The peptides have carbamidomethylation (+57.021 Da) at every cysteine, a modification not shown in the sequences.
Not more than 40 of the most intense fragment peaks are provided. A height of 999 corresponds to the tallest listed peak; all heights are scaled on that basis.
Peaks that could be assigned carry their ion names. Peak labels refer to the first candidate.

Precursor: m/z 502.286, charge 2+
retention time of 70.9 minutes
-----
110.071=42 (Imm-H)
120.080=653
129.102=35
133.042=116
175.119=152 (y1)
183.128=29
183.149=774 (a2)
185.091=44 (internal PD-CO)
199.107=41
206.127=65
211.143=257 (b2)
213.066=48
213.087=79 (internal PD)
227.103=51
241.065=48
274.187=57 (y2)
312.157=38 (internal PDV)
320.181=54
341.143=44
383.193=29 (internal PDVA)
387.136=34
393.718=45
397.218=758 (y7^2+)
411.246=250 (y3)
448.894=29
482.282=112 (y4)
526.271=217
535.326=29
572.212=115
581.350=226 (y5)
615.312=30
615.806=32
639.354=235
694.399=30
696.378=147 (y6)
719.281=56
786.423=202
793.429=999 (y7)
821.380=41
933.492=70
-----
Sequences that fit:
* PLPDVAHVR | 99%
Mods: none
Elemental formula: C45H74N14O12
Intensity explained: 63%
Source protein: Cytochrome c oxidase subunit 4 (LOC100770670, G3GRW1)
Protein positions: 45-53
Neutral mass: 1002.557 Da
Stretches of unproven order: P1-L2

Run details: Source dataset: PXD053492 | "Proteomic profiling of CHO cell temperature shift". The sample originates from Cricetulus griseus. Experimental condition: strain: CHO-K1 (monoclonal antibody producing); material: cells; medium: SFM-II; treatment: temperature shift to 31 °C. Peptides were produced with trypsin as the protease. Spectra were recorded on Orbitrap Eclipse using HCD fragmentation.